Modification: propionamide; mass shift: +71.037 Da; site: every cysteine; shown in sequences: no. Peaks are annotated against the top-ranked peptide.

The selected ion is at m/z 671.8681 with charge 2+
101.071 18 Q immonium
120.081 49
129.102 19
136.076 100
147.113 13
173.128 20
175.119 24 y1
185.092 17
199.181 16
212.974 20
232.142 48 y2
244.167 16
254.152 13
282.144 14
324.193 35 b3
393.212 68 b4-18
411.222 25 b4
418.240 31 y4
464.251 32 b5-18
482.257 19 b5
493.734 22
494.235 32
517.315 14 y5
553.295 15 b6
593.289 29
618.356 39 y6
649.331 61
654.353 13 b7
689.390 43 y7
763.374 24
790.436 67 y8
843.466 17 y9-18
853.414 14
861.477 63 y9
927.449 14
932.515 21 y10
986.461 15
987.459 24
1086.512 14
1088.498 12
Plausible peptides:
- (-17.03)-QVLSAATATVSVGR, probability 99%
Mods: cyclisation to pyroglutamate on the N-terminus
Chemical formula: C57H99N17O20
Theoretical neutral mass: 1341.7252 Da
Error: -2.7 ppm
Intensity explained: 51%
Backbone bonds with an ion: 10 of 13
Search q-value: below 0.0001
Protein: Epiplakin 1 (EPPK1, A0A3Q1LMV9)
Protein positions: 489-502
Order taken from the database: Q1-L3, S11-V12

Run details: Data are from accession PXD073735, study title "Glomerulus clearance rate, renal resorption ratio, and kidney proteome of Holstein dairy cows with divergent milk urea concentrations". The material is from Bos taurus. Conditions of this sample: strain: German Holstein; material: kidney cortex and medulla; medium: total mixed ration, 15% crude protein. Protein digestion was performed with trypsin. Instrument | Q Exactive HF.